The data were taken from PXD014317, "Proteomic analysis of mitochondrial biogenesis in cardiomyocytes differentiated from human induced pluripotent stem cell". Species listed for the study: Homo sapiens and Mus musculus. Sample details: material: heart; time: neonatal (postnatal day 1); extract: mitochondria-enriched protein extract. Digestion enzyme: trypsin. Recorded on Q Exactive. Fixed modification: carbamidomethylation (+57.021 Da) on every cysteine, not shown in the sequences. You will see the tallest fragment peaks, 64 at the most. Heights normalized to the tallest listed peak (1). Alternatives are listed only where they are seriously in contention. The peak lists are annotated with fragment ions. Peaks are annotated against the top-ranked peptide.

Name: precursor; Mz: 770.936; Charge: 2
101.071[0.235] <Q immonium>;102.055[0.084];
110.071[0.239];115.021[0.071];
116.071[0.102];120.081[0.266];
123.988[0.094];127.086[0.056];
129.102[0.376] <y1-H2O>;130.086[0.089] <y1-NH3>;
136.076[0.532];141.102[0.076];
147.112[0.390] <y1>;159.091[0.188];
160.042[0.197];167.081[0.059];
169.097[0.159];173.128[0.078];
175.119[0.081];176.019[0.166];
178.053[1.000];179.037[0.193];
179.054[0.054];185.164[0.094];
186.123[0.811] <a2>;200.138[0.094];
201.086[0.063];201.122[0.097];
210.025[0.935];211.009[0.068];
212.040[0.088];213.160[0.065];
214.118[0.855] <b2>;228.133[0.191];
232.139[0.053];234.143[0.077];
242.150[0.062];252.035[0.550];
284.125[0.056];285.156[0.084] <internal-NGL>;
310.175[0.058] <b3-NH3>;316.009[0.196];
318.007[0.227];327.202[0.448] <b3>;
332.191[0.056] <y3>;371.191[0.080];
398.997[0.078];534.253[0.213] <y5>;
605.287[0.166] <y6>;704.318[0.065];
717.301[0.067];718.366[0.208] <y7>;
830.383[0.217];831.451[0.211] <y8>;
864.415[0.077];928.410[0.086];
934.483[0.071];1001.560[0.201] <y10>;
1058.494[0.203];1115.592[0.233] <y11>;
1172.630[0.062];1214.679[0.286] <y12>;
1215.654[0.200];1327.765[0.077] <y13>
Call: NVIVNGLILASDGQK
How sure: 99%
Other possibilities: -
Formula: C67H117N19O22; Matched intensity: 39%; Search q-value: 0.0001